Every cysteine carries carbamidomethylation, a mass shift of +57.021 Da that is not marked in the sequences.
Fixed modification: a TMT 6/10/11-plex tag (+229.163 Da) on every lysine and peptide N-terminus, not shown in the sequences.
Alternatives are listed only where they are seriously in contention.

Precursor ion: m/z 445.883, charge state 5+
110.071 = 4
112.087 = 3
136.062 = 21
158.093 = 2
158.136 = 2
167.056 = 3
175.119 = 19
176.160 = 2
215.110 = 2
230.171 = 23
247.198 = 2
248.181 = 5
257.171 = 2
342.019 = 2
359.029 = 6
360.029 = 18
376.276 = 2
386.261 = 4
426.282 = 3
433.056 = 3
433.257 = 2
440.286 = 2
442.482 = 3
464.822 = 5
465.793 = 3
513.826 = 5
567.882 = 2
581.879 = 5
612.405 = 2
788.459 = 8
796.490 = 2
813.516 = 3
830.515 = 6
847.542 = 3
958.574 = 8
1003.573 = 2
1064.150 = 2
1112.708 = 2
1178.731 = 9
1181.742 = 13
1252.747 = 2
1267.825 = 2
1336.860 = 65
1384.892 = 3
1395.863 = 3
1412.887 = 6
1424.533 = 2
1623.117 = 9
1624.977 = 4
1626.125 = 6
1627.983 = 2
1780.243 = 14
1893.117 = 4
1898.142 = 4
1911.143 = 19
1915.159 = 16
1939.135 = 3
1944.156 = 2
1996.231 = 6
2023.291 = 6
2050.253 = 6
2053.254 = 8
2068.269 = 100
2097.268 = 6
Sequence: EKNQPKPSPKR [0.90]
Formula: C88[13C]16H177N23[15N]4O25 | Share of listed intensity explained: 16% | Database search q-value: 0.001 | Protein match: Alpha-2-macroglobulin receptor-associated protein (LRPAP1, P30533) | Protein positions: 38-48
What each peak is: tag ion 230.171, y1 175.119, b4 958.574, b6 1412.887, b3 830.515, y5 813.516, a6 1384.892, immonium R-NH3 112.087, prec-NH3^5 442.482, y1-NH3 158.093, y7 1267.825, y3-NH3 612.405, y5-NH3 796.490

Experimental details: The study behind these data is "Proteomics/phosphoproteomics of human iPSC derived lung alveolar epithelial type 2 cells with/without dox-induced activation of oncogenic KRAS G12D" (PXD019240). Source organism: Homo sapiens. Proteolysis was carried out with trypsin. Acquisition was done on Q Exactive HF-X. Charge deconvolution was applied to those fragments whose charge was readable.